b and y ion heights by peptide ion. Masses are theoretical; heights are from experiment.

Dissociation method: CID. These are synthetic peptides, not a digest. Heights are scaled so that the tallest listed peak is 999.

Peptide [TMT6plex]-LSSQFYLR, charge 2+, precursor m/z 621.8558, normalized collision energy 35
175.119 40 y1
288.203 80 y2
343.254 390 b1
430.286 150 b2
451.266 80 y3
517.318 100 b3
598.335 130 y4
645.377 480 b4
726.393 70 y5
792.445 829 b5
813.425 200 y6
900.457 999 y7
955.509 849 b6
1068.593 619 b7

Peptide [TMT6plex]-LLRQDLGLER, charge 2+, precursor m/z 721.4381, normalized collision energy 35
343.254 20 b1
428.266 20 b5^2
456.338 20 b2
474.267 20 y4
484.808 10 b6^2
513.319 10 b7^2
569.861 50 b8^2
587.351 999 y5
612.439 40 b3
634.382 90 b9^2
702.378 20 y6
740.498 10 b4
830.437 30 y7
855.525 919 b5
968.609 10 b6
1138.715 10 b8
1267.757 200 b9

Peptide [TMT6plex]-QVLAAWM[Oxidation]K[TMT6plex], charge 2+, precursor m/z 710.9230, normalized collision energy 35
358.229 639 b1
376.276 410 y1
457.297 699 b2
523.311 220 y2
570.381 819 b3
641.418 999 b4
780.428 390 y4
851.465 470 y5
898.535 290 b6
964.549 549 y6
1045.570 160 b7
1063.617 529 y7

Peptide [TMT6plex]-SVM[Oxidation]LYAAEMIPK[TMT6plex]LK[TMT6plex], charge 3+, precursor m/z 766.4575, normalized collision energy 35
317.202 30 b1
376.276 200 y1
416.271 50 b2
423.812 90 y3^2
472.339 549 y4^2
489.360 100 y2
528.881 160 y5^2
563.306 60 b3
594.401 140 y6^2
658.922 90 y7^2
676.390 170 b4
694.441 40 y8^2
729.960 170 y9^2
811.491 110 y10^2
839.453 130 b5
846.618 110 y3
868.033 50 y11^2
905.006 70 b12^2
910.491 140 b6
941.551 40 y12^2
943.670 999 y4
961.548 110 b13^2
981.528 50 b7
991.085 20 y13^2
1056.755 90 y5
1110.570 120 b8
1187.795 40 y6
1241.611 110 b9
1316.838 20 y7
1354.695 80 b10
1387.875 20 y8
1458.912 20 y9

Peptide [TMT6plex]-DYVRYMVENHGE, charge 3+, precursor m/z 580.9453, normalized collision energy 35
205.082 40 y2
342.141 30 y3
345.197 90 b1
382.219 60 b4^2
456.184 40 y4
489.703 20 y8^2
508.260 60 b2
529.271 60 b6^2
567.753 50 y9^2
607.329 10 b3
643.326 280 b8^2
684.295 20 y6
698.819 80 y11^2
700.348 999 b9^2
768.877 270 b10^2
797.388 60 b11^2
978.399 20 y8